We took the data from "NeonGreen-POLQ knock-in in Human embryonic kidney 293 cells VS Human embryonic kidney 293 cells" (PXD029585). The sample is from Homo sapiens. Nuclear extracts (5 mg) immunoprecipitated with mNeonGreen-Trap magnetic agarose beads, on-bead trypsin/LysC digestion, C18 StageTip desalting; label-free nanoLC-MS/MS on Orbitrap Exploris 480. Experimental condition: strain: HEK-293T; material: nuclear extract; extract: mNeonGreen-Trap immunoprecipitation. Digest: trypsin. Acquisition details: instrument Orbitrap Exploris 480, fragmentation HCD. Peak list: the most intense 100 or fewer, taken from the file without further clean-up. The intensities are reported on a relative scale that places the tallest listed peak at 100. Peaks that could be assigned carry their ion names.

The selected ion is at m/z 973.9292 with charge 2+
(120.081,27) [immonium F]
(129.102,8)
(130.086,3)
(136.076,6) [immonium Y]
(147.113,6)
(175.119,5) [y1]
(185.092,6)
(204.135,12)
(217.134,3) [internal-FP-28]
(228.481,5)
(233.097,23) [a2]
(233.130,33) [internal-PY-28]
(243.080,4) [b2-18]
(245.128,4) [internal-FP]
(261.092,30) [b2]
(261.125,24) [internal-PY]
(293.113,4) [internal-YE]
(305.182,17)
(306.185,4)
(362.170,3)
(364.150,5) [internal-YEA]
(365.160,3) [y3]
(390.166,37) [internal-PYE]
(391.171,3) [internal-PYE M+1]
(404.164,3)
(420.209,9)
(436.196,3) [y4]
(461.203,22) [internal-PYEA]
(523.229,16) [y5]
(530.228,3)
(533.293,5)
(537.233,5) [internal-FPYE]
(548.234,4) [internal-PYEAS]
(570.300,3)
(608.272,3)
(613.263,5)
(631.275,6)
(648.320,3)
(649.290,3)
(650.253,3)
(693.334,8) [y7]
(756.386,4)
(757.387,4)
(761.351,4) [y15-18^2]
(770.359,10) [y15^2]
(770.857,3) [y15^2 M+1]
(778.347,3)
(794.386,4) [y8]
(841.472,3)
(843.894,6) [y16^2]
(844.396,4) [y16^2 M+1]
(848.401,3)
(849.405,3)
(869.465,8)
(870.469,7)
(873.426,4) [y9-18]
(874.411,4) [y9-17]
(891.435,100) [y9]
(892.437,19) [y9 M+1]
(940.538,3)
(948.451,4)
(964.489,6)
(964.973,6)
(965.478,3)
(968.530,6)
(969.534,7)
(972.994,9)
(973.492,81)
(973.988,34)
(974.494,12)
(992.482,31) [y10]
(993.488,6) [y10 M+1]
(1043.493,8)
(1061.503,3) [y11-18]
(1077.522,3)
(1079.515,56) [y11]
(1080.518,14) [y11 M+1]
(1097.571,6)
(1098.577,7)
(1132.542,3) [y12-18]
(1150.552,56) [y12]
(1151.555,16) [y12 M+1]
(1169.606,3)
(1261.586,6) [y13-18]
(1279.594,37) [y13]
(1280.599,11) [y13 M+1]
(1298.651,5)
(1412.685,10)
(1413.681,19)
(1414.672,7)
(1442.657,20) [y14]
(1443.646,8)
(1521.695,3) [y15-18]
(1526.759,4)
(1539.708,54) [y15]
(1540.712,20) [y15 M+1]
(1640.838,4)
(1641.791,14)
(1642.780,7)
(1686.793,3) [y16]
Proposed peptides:
* EMFPYEASTPTGISASCR, 0.90
Modified residues: none; Chemical formula: C83H127N21O29S2; Explained intensity: 65%; Cleavages seen: 14 of 17; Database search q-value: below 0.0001; Protein: Lamina-associated polypeptide 2, isoforms beta/gamma (TMPO, P42167); Residues: 347-364; Precursor neutral mass: 1945.844 Da; Order not fixed by the main ion series: E1-M2, G12-I13, S16-C17